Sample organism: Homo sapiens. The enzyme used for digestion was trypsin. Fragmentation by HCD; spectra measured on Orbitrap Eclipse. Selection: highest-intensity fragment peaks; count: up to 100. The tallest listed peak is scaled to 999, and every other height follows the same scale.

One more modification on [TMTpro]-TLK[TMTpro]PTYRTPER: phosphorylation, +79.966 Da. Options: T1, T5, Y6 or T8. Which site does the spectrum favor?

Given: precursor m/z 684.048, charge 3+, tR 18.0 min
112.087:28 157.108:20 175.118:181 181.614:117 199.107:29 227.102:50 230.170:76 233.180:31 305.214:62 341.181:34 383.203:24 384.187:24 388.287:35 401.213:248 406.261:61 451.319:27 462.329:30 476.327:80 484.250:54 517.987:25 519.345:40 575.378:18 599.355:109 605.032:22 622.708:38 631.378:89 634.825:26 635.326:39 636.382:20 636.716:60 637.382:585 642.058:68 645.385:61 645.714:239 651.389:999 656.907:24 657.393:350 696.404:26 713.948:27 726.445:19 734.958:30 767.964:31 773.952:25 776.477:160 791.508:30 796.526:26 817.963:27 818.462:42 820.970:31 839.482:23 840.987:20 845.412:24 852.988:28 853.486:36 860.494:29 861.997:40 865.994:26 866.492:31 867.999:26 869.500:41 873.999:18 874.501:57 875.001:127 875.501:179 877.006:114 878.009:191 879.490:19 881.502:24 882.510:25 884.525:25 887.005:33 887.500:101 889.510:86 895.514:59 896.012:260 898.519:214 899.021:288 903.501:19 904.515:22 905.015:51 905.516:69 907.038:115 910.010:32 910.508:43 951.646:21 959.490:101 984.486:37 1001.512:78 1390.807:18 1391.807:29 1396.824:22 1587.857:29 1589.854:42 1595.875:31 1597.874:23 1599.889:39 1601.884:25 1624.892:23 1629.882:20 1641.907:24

Looking at b6++ at 656.907 and b7++ at 734.958, the match is with T8, not with Y6. The signal assigned to b5++ at 575.378, b6++ at 656.907 and b7++ at 734.958 is compatible with T8 and not with T5. The observation of b1 at 406.261, b3++ at 476.327 and b2 at 519.345 is consistent with T8 and inconsistent with T1. [TMTpro]-TLK[TMTpro]PTYRT[Phospho]PER, modified at T8.

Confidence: 0.99
Peak assignments: p-H3PO4+++ at 651.389 | y3 at 401.213 | y1 at 175.118 | b8-H3PO4++ at 776.477 | b3++ at 476.327 | y8-H3PO4 at 1001.512 | intact tag at 305.214 | b1 at 406.261 | y4-H3PO4 at 484.250 | b2 at 519.345 | b7++ at 734.958 | R-NH3 immonium at 112.087 | y10-H3PO4++ at 773.952 | y3-H2O at 383.203 | y3-NH3 at 384.187 | b6++ at 656.907 | b3 at 951.646 | y1-H2O at 157.108 | b7-NH3++ at 726.445 | b5++ at 575.378 | b9++ at 873.999